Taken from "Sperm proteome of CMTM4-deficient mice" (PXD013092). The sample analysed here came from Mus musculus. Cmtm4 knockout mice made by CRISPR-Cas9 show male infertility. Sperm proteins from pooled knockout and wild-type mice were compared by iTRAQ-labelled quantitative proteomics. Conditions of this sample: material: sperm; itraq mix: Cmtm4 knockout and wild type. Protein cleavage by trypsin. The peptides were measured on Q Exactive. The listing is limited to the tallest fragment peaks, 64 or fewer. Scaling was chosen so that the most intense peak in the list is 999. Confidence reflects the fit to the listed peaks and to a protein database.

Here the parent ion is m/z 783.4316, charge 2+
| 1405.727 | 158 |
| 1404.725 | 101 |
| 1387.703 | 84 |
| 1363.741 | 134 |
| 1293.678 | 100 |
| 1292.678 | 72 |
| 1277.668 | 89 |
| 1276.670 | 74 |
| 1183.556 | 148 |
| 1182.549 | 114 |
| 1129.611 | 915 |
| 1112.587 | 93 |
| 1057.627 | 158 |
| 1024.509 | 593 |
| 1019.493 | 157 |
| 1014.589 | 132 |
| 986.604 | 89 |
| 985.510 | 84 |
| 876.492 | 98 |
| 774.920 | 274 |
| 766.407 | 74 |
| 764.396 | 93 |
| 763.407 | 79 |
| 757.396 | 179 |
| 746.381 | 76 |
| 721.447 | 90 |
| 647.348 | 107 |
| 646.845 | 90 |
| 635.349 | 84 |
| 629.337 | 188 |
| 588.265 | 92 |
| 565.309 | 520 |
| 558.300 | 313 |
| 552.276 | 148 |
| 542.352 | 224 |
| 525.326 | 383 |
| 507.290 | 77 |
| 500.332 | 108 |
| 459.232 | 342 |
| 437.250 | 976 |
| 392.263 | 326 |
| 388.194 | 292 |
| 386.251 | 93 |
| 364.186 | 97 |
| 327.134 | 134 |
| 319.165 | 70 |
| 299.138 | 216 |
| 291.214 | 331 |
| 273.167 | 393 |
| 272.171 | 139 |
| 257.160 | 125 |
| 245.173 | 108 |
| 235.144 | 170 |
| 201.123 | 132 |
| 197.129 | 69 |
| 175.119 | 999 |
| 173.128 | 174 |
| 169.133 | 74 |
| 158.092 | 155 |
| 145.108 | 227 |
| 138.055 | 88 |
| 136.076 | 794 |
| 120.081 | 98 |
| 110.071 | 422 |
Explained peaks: 175.119 y1, 437.250 y3, 552.276 y4, 1024.509 y8, 647.348 y10++, 273.167 b1, 386.251 b2, 542.352 b3, 1014.589 b7, 1129.611 b8, 565.309 b8++, 1292.678 b9, 646.845 b9++, 158.092 y1-NH3, 257.160 y2-NH3, 1276.670 y10-NH3, 525.326 b3-NH3, 721.447 b5-NH3, 1112.587 b8-NH3, 245.173 a1, 774.920 precursor-NH3++, 169.133 internal PV-CO, 197.129 internal PV, 588.265 internal PVFED, 120.081 F immonium, 136.076 Y immonium, 145.108 intact tag, 1277.668 y10-NH3 13C, 1293.678 b9 13C
Best candidate: [+144.1021]-QLRPVFEDYVR [firm, 99%]
Modified residues: an iTRAQ 4-plex tag on the N-terminus | Formula: C69[13C]3H112N19[15N]O19 | Monoisotopic mass: 1564.8484 Da | Bonds covered: 7 of 10 | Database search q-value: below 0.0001 | From protein: Angiotensin-converting enzyme-like protein Ace3 (Ace3, D0G895) | Position in protein: 186-196